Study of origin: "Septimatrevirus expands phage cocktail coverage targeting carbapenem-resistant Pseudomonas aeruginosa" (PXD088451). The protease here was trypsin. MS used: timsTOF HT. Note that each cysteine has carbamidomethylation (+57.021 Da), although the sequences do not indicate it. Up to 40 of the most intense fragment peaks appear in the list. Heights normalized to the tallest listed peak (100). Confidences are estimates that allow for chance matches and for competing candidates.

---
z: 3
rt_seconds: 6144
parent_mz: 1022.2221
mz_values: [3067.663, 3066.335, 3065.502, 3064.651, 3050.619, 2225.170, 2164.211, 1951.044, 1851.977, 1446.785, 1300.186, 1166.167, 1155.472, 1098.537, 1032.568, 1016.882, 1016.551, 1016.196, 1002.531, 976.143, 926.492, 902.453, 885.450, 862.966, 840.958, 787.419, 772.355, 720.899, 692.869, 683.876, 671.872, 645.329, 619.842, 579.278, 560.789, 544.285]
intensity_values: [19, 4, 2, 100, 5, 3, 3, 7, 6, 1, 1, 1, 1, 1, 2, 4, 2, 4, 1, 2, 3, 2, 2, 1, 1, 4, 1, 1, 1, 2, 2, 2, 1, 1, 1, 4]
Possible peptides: {"VPNRPYLAPQTFPELQVLVDNWQAIR": "very likely"}
Modifications: none
Precursor error: +4.9 ppm
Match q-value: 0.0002
Order not fixed by the main ion series: V1-L7, A8-F12, P13-Q16, N21-R26
Fragment assignments:
3064.65  prec
1951.04  b17
1851.98  b16
1016.88  prec-NH3(3+) 13C
787.42  y6
2225.17  y19
926.49  b16(2+)
1032.57  b18(2+)
902.45  y7
1016.55  prec-NH3(3+)
692.87  b12(2+)
840.96  y14(2+)